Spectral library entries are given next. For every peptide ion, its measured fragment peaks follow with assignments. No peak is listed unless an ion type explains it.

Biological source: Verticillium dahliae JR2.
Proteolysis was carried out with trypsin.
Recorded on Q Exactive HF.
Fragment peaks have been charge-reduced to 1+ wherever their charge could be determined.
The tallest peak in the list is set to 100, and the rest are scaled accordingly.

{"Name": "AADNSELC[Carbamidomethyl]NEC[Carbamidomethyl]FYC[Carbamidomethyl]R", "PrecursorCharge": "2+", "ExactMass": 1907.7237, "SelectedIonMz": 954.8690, "Mz": [143.082, 175.119, 184.071, 187.071, 199.071, 202.082, 217.082, 230.078, 258.109, 299.097, 301.112, 313.112, 317.111, 330.166, 331.124, 335.150, 355.128, 372.149, 404.126, 441.172, 442.153, 459.180, 481.182, 498.213, 570.212, 571.198, 588.225, 645.280, 684.282, 805.311, 916.336, 934.354, 1031.370, 1048.397, 1191.398, 1208.426, 1304.475, 1321.510, 1432.548, 1433.522, 1450.548, 1519.561, 1537.576], "rel_int": [12, 15, 2, 2, 2, 13, 3, 13, 11, 6, 7, 6, 9, 2, 3, 35, 2, 6, 2, 3, 3, 7, 3, 35, 7, 9, 5, 27, 6, 34, 5, 26, 3, 47, 8, 100, 2, 77, 3, 3, 35, 2, 20], "assignment": ["b2", "y1", "internal NS-H2O", "internal AD", "internal SE-H2O", "internal NS", "internal SE", "internal DN", "b3", "internal DNS-H2O", "internal ADN", "internal NSE-H2O", "internal DNS", "internal SEL", "internal NSE", "y2", "b4-NH3", "b4", "internal C[Carbamidomethyl]NE", "b5-H2O", "b5-NH3", "b5", "y3-NH3", "y3", "b6-H2O", "b6-NH3", "b6", "y4", "b7-NH3", "y5", "y6-H2O", "y6", "y7-NH3", "y7", "y8-NH3", "y8", "y9-NH3", "y9", "y10-H2O", "y10-NH3", "y10", "y11-H2O", "y11"]}
Probability correct: 99%

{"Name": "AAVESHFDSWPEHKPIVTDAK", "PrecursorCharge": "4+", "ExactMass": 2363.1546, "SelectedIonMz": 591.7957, "Mz": [171.113, 183.149, 197.104, 200.140, 201.124, 211.144, 218.150, 225.099, 227.103, 229.118, 242.150, 266.161, 310.213, 333.176, 336.129, 354.142, 364.161, 434.226, 453.208, 487.193, 492.256, 526.287, 533.294, 665.338, 708.347, 725.420, 743.431, 871.524, 1008.583, 1234.682, 1507.787, 1622.819, 1769.879, 1906.947, 1993.970, 1994.973, 2222.094, 2293.123], "rel_int": [5, 8, 4, 6, 11, 7, 45, 13, 4, 6, 4, 18, 4, 7, 5, 6, 6, 11, 5, 5, 20, 10, 11, 7, 6, 4, 100, 15, 23, 38, 10, 12, 25, 15, 7, 13, 32, 15], "assignment": ["internal AV", "internal PI-CO", "internal SH-CO", "y2-H2O", "y2-NH3", "internal PI", "y2", "internal SH", "internal PE", "internal VE", "b3", "internal HK", "internal PIV", "y3", "internal ESH-H2O", "internal ESH", "internal PEH", "y4", "internal VESH", "internal SHFD", "internal PEHK", "internal PIVTD", "y5", "y17+++", "y18+++", "y7-H2O", "y7", "y8", "y9", "y11", "y13", "y14", "y15", "y16", "y17", "y17 M+1", "y19", "y20"]}
Probability correct: 99%

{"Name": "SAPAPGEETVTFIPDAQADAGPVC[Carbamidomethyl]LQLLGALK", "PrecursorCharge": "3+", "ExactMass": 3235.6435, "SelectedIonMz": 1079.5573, "Mz": [256.129, 260.197, 284.124, 327.167, 331.234, 357.159, 388.255, 412.183, 413.168, 483.221, 501.340, 581.253, 598.243, 613.283, 614.422, 742.485, 822.359, 840.377, 855.569, 921.430, 939.440, 1015.599, 1022.477, 1040.490, 1169.549, 1187.557, 1211.720, 1268.739, 1282.630, 1300.640, 1339.776, 1454.802, 1525.842, 1653.910, 1937.016, 2050.099], "rel_int": [9, 10, 26, 7, 4, 4, 31, 29, 19, 14, 15, 10, 38, 12, 15, 13, 4, 5, 15, 15, 13, 45, 9, 4, 17, 17, 99, 100, 28, 31, 39, 35, 31, 5, 39, 12], "assignment": ["b3", "y2", "internal PGE", "b4", "y3", "internal PVC[Carbamidomethyl]", "y4", "internal PDAQ", "internal PGEE", "internal PDAQA", "y5", "internal PAPGEE", "internal PDAQAD", "internal PGEETV", "y6", "y7", "b9-H2O", "b9", "y8", "b10-H2O", "b10", "y9", "b11-H2O", "b11", "b12-H2O", "b12", "y11", "y12", "b13-H2O", "b13", "y13", "y14", "y15", "y16", "y19", "y20"]}
Probability correct: 99%

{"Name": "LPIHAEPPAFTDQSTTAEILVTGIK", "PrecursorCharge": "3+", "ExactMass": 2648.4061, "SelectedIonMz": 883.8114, "Mz": [201.124, 209.103, 217.082, 244.093, 266.149, 317.219, 338.146, 345.141, 418.266, 428.238, 461.287, 517.335, 532.327, 548.283, 629.293, 630.417, 661.369, 743.504, 743.865, 752.874, 758.419, 872.553, 880.439, 926.512, 943.585, 1044.630, 1073.580, 1145.679, 1174.622, 1232.710, 1289.654, 1343.729, 1360.754, 1417.703, 1688.824, 1989.052], "rel_int": [6, 4, 12, 8, 6, 18, 8, 19, 45, 14, 8, 33, 15, 25, 21, 36, 100, 28, 7, 7, 5, 52, 6, 86, 60, 63, 73, 59, 31, 62, 32, 10, 6, 15, 7, 12], "assignment": ["y4-NH3++", "internal HA", "internal TD", "internal DQ", "internal PPA", "y3", "internal HAE", "internal TDQ", "y4", "b8++", "b4", "y5", "b5", "internal PIHAE", "internal PPAFTD", "y6", "b6", "y7", "b14-H2O++", "b14++", "b7", "y8", "b17-H2O++", "b9", "y9", "y10", "b10", "y11", "b11", "y12", "b12", "y13-NH3", "y13", "b13", "b16-H2O", "y19"]}
Probability correct: 99%

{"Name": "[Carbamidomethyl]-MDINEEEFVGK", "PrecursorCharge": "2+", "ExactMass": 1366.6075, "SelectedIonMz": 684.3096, "Mz": [120.081, 129.102, 130.087, 147.113, 161.074, 186.124, 187.107, 204.135, 228.135, 244.092, 276.102, 303.203, 304.096, 343.164, 373.136, 389.186, 406.159, 417.179, 450.273, 502.178, 531.226, 561.310, 579.316, 643.244, 660.263, 690.337, 708.357, 789.306, 819.382, 837.400, 918.364, 934.416, 951.443, 1047.485, 1064.531, 1179.557], "rel_int": [7, 8, 3, 6, 66, 5, 2, 31, 3, 6, 25, 15, 100, 2, 6, 1, 4, 10, 15, 9, 1, 2, 8, 1, 3, 2, 10, 1, 4, 10, 1, 4, 31, 1, 23, 11], "assignment": ["F immonium", "y1-H2O", "y1-NH3", "y1", "a1", "y2-H2O", "y2-NH3", "y2", "internal IN", "internal NE", "a2", "y3", "b2", "internal DIN", "internal NEE", "a3", "internal EEF", "b3", "y4", "internal NEEE", "b4", "y5-H2O", "y5", "b5-NH3", "b5", "y6-H2O", "y6", "b6", "y7-H2O", "y7", "b7", "y8-NH3", "y8", "y9-NH3", "y9", "y10"]}
Probability correct: 90%